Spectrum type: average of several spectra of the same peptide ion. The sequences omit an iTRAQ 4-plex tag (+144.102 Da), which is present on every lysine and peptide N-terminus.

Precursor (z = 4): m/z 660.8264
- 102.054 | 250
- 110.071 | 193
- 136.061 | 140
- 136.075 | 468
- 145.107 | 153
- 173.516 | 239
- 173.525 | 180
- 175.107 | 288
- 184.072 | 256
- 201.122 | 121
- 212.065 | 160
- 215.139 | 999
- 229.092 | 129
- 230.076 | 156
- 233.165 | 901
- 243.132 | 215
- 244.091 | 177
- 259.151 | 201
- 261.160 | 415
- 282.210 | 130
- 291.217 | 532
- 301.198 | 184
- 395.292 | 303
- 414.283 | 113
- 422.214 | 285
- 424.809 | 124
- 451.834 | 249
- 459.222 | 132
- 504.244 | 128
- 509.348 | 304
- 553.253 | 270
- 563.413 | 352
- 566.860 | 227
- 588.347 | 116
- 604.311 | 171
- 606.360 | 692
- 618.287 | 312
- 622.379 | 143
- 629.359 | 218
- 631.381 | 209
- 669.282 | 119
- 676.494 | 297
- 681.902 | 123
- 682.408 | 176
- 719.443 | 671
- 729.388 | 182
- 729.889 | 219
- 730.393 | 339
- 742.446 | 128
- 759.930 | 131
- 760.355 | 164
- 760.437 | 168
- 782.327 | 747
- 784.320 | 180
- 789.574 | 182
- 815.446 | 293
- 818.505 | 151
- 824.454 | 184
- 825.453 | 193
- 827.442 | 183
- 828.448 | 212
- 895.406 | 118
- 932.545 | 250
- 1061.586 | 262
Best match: NYMDNLES[Phospho]STEDDIIIKK
Confidence: tentative
Competing matches: NYMDNLESS[Phospho]TEDDIIIKK, tentative
Same sequence; the site is what is uncertain.
Identified fragments, assuming the first:
102.054 → imm(E)
136.075 → imm(Y)
145.107 → whole tag
259.151 → b1
282.210 → y2^2
291.217 → y1
395.292 → y4^2
422.214 → b2
451.834 → y5^2
509.348 → y6^2
553.253 → b3
563.413 → y2
566.860 → y7^2
622.379 → y8-H2O^2
631.381 → y8^2
676.494 → y3
681.902 → y9^2
682.408 → y9^2 13C
759.930 → y11-H3PO4^2
760.437 → y11-H3PO4^2 13C
782.327 → b5
789.574 → y4
824.454 → y12-H3PO4^2
895.406 → b6

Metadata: Sample: Plasmodium falciparum. Peptide fragmentation: HCD.